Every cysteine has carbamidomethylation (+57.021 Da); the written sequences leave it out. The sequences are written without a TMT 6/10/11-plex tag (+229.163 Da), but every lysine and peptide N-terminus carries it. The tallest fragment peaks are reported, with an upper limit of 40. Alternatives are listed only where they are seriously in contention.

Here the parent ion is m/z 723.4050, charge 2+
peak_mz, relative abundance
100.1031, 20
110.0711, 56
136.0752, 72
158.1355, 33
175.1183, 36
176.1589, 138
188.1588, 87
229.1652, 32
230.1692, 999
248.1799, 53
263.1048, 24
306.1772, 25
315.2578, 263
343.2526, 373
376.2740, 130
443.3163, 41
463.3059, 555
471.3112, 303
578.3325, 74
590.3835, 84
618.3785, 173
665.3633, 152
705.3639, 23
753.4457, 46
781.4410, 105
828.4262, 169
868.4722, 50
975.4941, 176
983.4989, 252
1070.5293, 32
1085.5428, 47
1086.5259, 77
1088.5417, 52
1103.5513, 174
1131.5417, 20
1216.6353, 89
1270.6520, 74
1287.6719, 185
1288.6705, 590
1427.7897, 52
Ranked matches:
1. IQFYSDSK: secure
Formula: C61[13C]8H106N12[15N]2O19 | Theoretical neutral mass: 1444.7968 Da | Precursor error: -0.9 ppm | Intensity explained: 73% | Bond coverage: 7 of 7 | Measured neutral mass: 1444.795 Da | Order not shown by the fragments: none
Peak assignments: 230.1692 is cleaved tag, 463.3059 is y2+, 343.2526 is b1+, 471.3112 is b2+, 315.2578 is a1+, 983.4989 is b6+, 975.4941 is y6+, 1103.5513 is y7+, 618.3785 is b3+, 828.4262 is y5+, 665.3633 is y4+, 376.2740 is y1+, 781.4410 is b4+, 590.3835 is a3+, 1086.5259 is y7-NH3+, 578.3325 is y3+, 136.0752 is imm Y, 868.4722 is b5+, 1085.5428 is y7-H2O+, 753.4457 is a4+, 443.3163 is a2+, 1070.5293 is b7+

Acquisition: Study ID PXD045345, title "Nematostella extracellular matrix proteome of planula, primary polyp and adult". Material from Nematostella vectensis was analysed. Sample details: material: decellularized mesoglea (extracellular matrix). Digestion of the proteins employed trypsin. The mass spectrometer used for acquisition was Q Exactive.